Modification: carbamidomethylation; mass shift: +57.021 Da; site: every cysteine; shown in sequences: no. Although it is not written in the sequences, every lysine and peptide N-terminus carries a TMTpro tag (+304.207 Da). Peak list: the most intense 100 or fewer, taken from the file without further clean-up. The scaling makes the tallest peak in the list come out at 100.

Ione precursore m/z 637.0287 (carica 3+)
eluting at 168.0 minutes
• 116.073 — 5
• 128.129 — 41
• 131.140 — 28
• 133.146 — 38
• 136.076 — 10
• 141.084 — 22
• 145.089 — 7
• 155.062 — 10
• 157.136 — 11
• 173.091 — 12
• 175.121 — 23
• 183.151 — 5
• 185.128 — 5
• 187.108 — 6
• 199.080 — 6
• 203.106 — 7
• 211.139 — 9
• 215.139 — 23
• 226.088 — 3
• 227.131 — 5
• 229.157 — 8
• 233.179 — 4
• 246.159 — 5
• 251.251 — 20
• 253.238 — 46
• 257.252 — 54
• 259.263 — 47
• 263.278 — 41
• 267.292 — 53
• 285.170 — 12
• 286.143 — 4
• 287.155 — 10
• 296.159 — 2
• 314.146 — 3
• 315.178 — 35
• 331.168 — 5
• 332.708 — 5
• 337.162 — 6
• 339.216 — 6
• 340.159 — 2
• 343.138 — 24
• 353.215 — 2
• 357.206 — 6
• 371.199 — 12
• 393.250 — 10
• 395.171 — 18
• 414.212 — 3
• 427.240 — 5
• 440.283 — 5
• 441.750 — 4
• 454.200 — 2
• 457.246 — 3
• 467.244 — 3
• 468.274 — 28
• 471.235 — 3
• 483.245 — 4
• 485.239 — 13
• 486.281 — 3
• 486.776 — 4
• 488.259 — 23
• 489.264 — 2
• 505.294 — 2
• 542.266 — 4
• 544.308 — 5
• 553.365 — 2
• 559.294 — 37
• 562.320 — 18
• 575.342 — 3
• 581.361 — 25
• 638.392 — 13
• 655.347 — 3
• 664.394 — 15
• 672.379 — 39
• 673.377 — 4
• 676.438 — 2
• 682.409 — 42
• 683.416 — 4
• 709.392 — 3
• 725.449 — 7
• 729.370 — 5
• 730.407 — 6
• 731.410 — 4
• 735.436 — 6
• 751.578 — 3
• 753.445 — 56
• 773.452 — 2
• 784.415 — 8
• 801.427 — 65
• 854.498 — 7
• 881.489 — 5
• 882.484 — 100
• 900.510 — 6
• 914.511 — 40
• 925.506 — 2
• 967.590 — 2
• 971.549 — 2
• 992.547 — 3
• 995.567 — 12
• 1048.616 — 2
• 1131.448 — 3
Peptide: YLTAEILELAGNAAR
Confidence in the match: 0.99
Modified residues: only the fixed ones; Formula: C79[13C]7H142N20[15N]2O26; Calculated monoisotopic mass: 1908.0641 Da; Matched intensity: 52%; Cleavages seen: 12 of 14; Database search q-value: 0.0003; Order not fixed by the main ion series: G11-A13
Peak annotations:
b5	882.484
y8	801.427
b4	753.445
b3	682.409
reporter	128.129
y9	914.511
y7	672.379
reporter	133.146
y6	559.294
reporter	131.140
b1	468.274
b2	581.361
y5	488.259
internal LT	215.139
y1	175.121
b3-H2O	664.394
internal TA	173.091
b6	995.567
Imm-Y	136.076
a5	854.498
a4	725.449
b4-H2O	735.436
a1	440.283
internal LA	185.128
y2	246.159
y7+i	673.377
b3+i	683.416
y6-NH3	542.266
y7-NH3	655.347
y5-NH3	471.235
internal AGNA	314.146
y4-NH3	414.212
a2	553.365
y5+i	489.264
y10-H2O(2+)	505.294

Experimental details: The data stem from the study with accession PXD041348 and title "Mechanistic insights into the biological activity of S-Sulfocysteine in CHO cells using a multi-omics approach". Source species: Cricetulus griseus. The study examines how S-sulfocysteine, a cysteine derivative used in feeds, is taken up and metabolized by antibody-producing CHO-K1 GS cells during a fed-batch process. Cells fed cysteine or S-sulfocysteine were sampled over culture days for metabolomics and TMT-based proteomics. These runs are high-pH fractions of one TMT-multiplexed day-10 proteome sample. Sample conditions: run type: fraction series; strain: CHO-K1 GS; material: cells; extract: tryptic peptides, high pH reversed-phase fraction; fraction: fraction 3. Enzyme: trypsin. Instrument | timsTOF Pro.